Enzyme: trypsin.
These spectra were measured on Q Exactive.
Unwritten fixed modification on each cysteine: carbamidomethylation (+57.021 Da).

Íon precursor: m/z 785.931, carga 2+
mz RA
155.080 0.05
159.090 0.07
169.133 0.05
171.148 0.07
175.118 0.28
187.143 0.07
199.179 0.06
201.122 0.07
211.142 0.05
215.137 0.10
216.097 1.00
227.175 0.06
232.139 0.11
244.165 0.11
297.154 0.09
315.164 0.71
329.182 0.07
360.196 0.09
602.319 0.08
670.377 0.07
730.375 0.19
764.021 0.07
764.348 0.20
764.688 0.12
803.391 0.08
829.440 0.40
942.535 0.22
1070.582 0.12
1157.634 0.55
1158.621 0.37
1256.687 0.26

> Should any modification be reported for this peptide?
No reportable modification.

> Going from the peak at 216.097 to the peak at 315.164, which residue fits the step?
The step is 99.067; valine (V) has residue mass 99.068 and matches it.

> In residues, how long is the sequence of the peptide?
14 amino acid residues.

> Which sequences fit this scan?
TNVVSQIVQELQGR, probability 0.99

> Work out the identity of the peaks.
[(175.118, "y1"), (232.139, "y2"), (360.196, "y3"), (602.319, "y5"), (730.375, "y6"), (829.440, "y7"), (942.535, "y8"), (1070.582, "y9"), (1157.634, "y10"), (1256.687, "y11"), (216.097, "b2"), (315.164, "b3"), (297.154, "b3-H2O"), (329.182, "int. SQI")]

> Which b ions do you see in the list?
b2 and b3.